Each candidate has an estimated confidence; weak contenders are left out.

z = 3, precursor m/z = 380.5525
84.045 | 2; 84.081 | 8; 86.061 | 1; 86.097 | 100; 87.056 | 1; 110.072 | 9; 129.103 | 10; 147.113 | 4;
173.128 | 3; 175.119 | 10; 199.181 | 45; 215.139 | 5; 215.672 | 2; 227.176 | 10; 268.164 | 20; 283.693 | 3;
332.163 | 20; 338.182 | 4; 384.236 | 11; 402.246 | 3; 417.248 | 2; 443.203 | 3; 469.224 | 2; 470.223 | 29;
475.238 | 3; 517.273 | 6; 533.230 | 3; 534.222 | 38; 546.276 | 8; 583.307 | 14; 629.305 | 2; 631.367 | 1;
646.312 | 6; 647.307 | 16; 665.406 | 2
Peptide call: VRQPIAHYR
Assignment confidence: almost certain
Mods: none
Formula: C51H82N18O12
Calculated mass: 1138.6360 Da
Matched peaks: 175.119 y1 | 338.182 y2 | 475.238 y3 | 546.276 y4 | 384.236 b3 | 665.406 b6 | 84.045 immonium Q-NH3 | 86.097 immonium L/I | 110.072 immonium H

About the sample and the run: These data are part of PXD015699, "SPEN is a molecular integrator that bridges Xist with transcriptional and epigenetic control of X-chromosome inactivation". Sample source (organism): Mus musculus. The sample: material: nuclear extract; extract: GFP-trap immunoprecipitate. Cleavage enzyme: trypsin. Note that the data were acquired on Q Exactive HF-X with HCD fragmentation.